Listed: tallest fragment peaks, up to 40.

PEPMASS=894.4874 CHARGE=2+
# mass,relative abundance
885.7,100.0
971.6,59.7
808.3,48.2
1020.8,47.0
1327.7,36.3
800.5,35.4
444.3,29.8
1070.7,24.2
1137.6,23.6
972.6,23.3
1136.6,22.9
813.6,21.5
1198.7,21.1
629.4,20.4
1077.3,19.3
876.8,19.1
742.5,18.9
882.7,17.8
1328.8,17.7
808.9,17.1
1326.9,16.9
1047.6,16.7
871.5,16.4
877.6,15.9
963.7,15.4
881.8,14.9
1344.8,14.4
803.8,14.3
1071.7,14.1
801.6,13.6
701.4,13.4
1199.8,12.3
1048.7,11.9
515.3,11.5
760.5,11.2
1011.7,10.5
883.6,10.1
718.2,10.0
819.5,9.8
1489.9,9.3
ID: QGLYQQVASALNAPISK (prob. 0.99)
Mods: none | Formula: C79H130N22O25
Fragment assignments: b4-H2O or y4 = 444.3, y5 = 515.3, y6 = 629.4, b6-NH3 = 701.4, b6 = 718.2, y7 = 742.5, b7-NH3 = 800.5, b7-NH3 isotope = 801.6, y8 = 813.6, b8-NH3 = 871.5, p-H2O 2+ = 885.7, y10 = 971.6, y10 isotope = 972.6, y11 = 1070.7, y11 isotope = 1071.7, y12 = 1198.7, y12 isotope = 1199.8, y13 = 1326.9, b13-NH3 = 1327.7, b13-NH3 isotope = 1328.8, b13 = 1344.8, y14 = 1489.9

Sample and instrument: Enzyme: trypsin. Instrument and fragmentation method: LTQ Orbitrap Velos, CID. Fragment tolerance: 0.5 m/z.